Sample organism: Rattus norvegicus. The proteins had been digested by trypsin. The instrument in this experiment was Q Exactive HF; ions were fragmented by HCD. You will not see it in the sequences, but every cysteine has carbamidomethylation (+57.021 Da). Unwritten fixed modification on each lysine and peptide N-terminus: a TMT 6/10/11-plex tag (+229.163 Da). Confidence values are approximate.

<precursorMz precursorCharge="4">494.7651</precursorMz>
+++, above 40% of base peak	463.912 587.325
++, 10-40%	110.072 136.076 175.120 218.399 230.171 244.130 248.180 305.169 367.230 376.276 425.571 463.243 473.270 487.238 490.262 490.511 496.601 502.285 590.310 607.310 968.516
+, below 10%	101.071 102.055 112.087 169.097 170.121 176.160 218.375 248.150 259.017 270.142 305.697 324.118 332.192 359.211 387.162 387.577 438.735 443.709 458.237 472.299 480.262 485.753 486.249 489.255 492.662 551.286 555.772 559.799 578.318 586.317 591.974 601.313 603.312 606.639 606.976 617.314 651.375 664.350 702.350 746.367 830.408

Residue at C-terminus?
That is arginine (R).

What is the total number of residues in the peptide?
The peptide has 12 residues.

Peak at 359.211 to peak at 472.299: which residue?
The residue mass of leucine or isoleucine (L/I) is 113.084, which matches the gap of 113.088.

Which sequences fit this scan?
ELDDRDHYGNKR 99%

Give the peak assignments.
175.120 [y1]; 502.285 [y6^2]; 559.799 [y7^2]; 425.571 [y8^3]; 463.912 [y9^3]; 359.211 [b1]; 472.299 [b2]; 587.325 [b3]; 702.350 [b4]; 487.238 [b6^2]; 555.772 [b7^2]; 601.313 [b11^3]; 551.286 [y7-17^2]; 490.262 [precursor-18^4]; 490.511 [precursor-17^4]; 387.162 [int. DDR]; 102.055 [immonium E]; 110.072 [immonium H]; 112.087 [immonium R-17]; 136.076 [immonium Y]; 230.171 [cleaved tag]

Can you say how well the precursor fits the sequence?
Compared with the calculated m/z (494.7642), the error amounts to +1.8 ppm.

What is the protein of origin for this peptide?
DNA-directed RNA polymerase subunit beta (Polr2b, A6JCV0), residues 381 to 392.

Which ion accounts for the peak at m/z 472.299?
The signal at m/z 472.299 is annotated b2: the first 2 residues (EL), charge 1+.

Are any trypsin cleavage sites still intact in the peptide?
Missed cleavages: 2; C-terminal to R5 and K11.